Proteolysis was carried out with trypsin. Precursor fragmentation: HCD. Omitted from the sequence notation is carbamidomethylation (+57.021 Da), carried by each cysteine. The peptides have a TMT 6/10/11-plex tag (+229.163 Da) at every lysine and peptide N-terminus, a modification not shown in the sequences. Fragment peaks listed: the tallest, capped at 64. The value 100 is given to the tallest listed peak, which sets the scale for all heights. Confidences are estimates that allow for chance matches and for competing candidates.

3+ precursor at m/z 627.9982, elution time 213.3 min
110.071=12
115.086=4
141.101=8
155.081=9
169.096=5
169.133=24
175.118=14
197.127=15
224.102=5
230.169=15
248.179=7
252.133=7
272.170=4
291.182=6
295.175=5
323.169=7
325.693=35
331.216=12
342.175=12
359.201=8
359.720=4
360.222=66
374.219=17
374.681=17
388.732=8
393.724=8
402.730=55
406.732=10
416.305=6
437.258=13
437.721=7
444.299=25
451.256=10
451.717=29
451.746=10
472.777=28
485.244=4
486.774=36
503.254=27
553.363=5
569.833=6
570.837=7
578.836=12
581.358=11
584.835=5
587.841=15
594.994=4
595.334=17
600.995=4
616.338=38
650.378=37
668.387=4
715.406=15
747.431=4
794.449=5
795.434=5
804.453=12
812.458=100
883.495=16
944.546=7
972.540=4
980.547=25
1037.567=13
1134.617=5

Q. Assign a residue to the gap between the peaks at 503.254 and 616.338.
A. Delta = 113.084; match: leucine or isoleucine (L/I) (residue mass 113.084).

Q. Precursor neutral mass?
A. 1880.973 Da, from (m/z − 1.00728) × 3.

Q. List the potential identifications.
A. TLHS(ph)PGPAPVLGSPSR
Certainty: high, 99%

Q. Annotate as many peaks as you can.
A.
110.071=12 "H immonium"
115.086=4 "n/a"
141.101=8 "int. PA-CO"
155.081=9 "int. PG"
169.096=5 "int. PA"
169.133=24 "int. PV-CO"
175.118=14 "y1"
197.127=15 "int. PV"
224.102=5 "n/a"
230.169=15 "intact tag"
248.179=7 "n/a"
252.133=7 "y5^2"
272.170=4 "n/a"
291.182=6 "b3^2"
295.175=5 "n/a"
323.169=7 "int. PGPA"
325.693=35 "b4-H3PO4^2"
331.216=12 "b1"
342.175=12 "y3-NH3"
359.201=8 "y3"
359.720=4 "n/a"
360.222=66 "n/a"
374.219=17 "b5-H3PO4^2"
374.681=17 "b4^2"
388.732=8 "n/a"
393.724=8 "n/a"
402.730=55 "b6-H3PO4^2"
406.732=10 "y8^2"
416.305=6 "a2"
437.258=13 "n/a"
437.721=7 "n/a"
444.299=25 "b2"
451.256=10 "b7-H3PO4^2"
451.717=29 "b6^2"
451.746=10 "n/a"
472.777=28 "n/a"
485.244=4 "y5-H2O"
486.774=36 "b8-H3PO4^2"
503.254=27 "y5"
553.363=5 "a3"
569.833=6 "n/a"
570.837=7 "n/a"
578.836=12 "n/a"
581.358=11 "b3"
584.835=5 "b10-H3PO4^2"
587.841=15 "n/a"
594.994=4 "n/a"
595.334=17 "p-H3PO4^3"
600.995=4 "n/a"
616.338=38 "y6"
650.378=37 "b4-H3PO4"
668.387=4 "n/a"
715.406=15 "y7"
747.431=4 "b5-H3PO4"
794.449=5 "y8-H2O"
795.434=5 "y8-NH3"
804.453=12 "b6-H3PO4"
812.458=100 "y8"
883.495=16 "y9"
944.546=7 "n/a"
972.540=4 "b8-H3PO4"
980.547=25 "y10"
1037.567=13 "y11"
1134.617=5 "y12"